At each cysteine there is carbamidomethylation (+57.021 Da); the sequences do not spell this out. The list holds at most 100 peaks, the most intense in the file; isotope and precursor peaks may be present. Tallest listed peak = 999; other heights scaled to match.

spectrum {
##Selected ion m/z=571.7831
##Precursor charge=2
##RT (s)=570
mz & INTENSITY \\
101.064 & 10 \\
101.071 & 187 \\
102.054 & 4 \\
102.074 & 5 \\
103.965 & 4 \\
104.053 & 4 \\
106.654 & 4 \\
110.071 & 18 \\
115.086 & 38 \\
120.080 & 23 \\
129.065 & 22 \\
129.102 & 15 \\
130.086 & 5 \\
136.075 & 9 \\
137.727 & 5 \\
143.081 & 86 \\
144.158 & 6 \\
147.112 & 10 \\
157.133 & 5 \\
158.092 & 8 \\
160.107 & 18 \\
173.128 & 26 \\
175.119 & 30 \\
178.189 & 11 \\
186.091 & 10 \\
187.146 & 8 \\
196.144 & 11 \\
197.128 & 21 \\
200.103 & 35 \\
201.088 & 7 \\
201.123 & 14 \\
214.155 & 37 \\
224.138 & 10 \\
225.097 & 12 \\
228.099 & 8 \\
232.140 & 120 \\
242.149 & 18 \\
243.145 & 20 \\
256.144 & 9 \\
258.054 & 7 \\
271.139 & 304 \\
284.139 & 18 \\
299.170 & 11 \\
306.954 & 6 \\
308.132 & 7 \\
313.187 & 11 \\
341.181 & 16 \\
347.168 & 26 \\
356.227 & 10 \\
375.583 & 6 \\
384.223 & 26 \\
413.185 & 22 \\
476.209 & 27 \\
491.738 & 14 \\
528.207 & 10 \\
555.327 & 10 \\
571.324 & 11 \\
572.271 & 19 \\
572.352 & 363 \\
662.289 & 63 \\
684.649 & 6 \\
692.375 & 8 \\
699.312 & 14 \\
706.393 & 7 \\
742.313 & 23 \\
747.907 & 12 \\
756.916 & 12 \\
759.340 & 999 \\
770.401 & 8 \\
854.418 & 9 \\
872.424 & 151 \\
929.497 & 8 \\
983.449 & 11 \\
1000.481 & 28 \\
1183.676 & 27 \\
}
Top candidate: AAQLPWEDGR 99%
Mods: none | Molecular formula: C50H75N15O16 | Calculated mass: 1141.5516 Da | Share of listed intensity explained: 73% | Bond coverage: 8 of 9 | Order not fixed by the main ion series: none
Ions assigned:
Q immonium	101.07
E immonium	102.05
Q immonium 13C	102.07
a2	115.09
b2	143.08
y1-NH3	158.09
y1	175.12
int. AQ	200.10
int. QL-CO	214.16
y2	232.14
int. QL	242.15
a3	243.15
int. PW-CO	256.14
b3	271.14
int. PW	284.14
int. AQL	313.19
y3	347.17
a4	356.23
b4	384.22
int. PWE	413.19
y4	476.21
y8-H2O(2+)	491.74
int. PWED	528.21
y5	662.29
y6-NH3	742.31
y6	759.34
y7-H2O	854.42
y7	872.42
y8-NH3	983.45
y8	1000.48

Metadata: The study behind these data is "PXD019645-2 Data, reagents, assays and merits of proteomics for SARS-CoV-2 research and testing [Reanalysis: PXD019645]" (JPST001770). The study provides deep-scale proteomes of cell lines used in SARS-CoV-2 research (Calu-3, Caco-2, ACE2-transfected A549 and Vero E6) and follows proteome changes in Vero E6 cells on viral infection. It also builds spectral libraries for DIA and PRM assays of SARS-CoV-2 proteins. Digestion: trypsin. Instrument | Orbitrap Fusion Lumos.